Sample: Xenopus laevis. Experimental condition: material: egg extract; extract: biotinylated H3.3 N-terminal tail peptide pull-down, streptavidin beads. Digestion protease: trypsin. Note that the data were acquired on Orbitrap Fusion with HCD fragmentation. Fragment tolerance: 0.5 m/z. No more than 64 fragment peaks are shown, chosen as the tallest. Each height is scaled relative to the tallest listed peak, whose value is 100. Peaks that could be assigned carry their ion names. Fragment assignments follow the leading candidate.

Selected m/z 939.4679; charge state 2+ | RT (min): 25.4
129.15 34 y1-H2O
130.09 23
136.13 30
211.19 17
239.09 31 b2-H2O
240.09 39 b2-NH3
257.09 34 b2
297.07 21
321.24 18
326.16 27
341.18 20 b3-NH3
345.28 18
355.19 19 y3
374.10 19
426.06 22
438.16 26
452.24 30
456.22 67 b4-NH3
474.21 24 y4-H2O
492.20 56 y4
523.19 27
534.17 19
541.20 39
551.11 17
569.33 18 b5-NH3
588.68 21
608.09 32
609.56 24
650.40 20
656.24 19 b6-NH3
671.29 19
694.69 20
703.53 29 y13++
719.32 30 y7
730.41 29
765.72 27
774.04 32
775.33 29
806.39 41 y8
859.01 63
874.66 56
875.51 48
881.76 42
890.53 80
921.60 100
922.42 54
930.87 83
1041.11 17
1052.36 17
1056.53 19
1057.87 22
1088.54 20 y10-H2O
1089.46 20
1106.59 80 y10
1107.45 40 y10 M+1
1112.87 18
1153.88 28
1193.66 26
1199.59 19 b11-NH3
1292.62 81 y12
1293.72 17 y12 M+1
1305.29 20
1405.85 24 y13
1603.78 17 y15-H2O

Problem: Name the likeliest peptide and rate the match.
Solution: QQTDISVNWSGGLHHAK
Match confidence: 99%

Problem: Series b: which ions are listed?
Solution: b2.

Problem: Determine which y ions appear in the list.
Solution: y3, y4, y7, y8, y10, y12 and y13.